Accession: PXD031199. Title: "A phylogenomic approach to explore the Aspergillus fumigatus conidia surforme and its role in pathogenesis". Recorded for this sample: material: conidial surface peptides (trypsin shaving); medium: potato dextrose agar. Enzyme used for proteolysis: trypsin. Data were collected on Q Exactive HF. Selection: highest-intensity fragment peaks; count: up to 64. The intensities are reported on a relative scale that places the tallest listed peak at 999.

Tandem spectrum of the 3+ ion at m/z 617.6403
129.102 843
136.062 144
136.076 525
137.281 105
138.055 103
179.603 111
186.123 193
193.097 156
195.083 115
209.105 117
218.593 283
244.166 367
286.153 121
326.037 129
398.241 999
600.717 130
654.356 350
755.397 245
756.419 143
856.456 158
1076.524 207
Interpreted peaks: 244.166 [y2 +PK] | 398.241 [y4 +PG] | 654.356 [y7 +GAQ] | 755.397 [y8 +T] | 856.456 [y9 +T] | 1076.524 [y11 +GY] | 129.102 [y1-H2O] | 186.123 [internal GK] | 136.076 [Y immonium]
Match: SGM[Oxidation]GQGKIGYTTGAQPGPK
Confidence: fairly confident, 90%
Mods: oxidation on M3 | Molecular formula: C78H127N23O27S | Precursor mass error: -0.1 ppm | Explained intensity: 70% | Cleavages seen: 6 of 18 | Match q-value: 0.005 | Precursor neutral mass: 1849.899 Da